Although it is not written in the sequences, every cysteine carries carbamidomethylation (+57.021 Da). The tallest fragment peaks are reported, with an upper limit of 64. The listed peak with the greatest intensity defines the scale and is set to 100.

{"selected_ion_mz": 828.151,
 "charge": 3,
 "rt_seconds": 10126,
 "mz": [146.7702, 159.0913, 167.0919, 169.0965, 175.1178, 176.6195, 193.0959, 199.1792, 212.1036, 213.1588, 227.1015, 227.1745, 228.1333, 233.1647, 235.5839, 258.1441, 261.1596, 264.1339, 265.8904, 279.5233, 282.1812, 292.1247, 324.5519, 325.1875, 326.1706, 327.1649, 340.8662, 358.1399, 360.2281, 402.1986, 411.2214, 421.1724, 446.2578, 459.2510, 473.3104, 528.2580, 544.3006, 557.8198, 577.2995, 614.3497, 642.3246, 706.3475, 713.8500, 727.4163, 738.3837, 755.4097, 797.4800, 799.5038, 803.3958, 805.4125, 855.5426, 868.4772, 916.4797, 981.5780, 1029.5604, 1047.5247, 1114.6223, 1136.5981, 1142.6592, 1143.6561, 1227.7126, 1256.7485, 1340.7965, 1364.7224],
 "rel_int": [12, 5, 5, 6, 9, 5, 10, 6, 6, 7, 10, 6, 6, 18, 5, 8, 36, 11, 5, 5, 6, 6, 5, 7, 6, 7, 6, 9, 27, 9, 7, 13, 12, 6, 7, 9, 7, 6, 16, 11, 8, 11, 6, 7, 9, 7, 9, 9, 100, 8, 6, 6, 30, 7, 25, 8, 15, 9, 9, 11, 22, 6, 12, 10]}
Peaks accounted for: int LL-CO 199.1792, int PN 212.1036, int LV 213.1588, int PE 227.1015, int LL 227.1745, int NL 228.1333, a2 233.1647, y2-H2O 258.1441, b2 261.1596, int LPN 325.1875, int PEM 358.1399, b3 360.2281, y7²⁺ 402.1986, y4 446.2578, b4 473.3104, y5 577.2995, int PNLGPY 642.3246, y6 706.3475, b7 797.4800, y7 803.3958, y8 916.4797, y9 1029.5604, b10 1114.6223, y10 1142.6592, y10+i 1143.6561, b11 1227.7126, b12 1340.7965
Best hit: FLVLPNLGPYLLLLLPEMGLEK
Match confidence: 99%
Modified residues: none | Formula: C121H196N24O29S | Theoretical neutral mass: 2481.4321 Da | Bonds covered: 13 of 21 | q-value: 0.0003 | Residues the ladder does not order: F1-L2, P5-L7, G8-Y10, G19-K22

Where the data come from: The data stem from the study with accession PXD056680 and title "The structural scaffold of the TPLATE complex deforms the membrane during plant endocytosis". The biological material was derived from Arabidopsis thaliana. enzyme=trypsin.